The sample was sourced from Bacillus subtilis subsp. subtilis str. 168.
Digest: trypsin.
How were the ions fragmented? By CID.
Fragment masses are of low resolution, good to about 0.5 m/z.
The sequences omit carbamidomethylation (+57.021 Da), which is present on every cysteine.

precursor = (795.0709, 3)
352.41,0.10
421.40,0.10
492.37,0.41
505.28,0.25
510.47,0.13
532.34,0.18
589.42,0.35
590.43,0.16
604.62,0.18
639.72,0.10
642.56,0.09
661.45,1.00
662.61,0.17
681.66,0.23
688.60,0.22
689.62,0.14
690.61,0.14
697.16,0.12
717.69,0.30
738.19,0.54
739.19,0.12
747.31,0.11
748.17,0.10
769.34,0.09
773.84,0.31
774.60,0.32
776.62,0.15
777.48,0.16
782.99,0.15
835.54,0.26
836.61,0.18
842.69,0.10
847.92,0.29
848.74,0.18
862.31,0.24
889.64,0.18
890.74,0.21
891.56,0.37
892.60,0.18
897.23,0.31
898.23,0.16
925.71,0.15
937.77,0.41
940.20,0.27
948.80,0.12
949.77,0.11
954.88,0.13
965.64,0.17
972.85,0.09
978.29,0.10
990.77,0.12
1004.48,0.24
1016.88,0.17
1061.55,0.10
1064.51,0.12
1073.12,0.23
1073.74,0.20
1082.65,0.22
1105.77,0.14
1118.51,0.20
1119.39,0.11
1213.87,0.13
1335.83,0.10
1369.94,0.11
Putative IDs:
1) (+26.02)-VIISAPANEEDITIVMGVNEDK: long shot
Peak identities: b3 (352.41), b4-H2O (421.40), b5-H2O (492.37), y4 (505.28), b5 (510.47), b6-H2O (589.42), b6-H2O iso1 (590.43), y6 (661.45), y6 iso1 (662.61), b13-H2O²⁺ (681.66), b13²⁺ (690.61), b14-H2O²⁺ (738.19), b14²⁺ (747.31), b8-H2O (774.60), b16²⁺ (862.31), b17²⁺ (890.74), y8 (891.56), y8 iso1 (892.60), y17²⁺ (937.77), b18²⁺ (940.20), y9 (1004.48), y19²⁺ (1016.88), b20²⁺ (1061.55), y20²⁺ (1073.12), y10 (1105.77)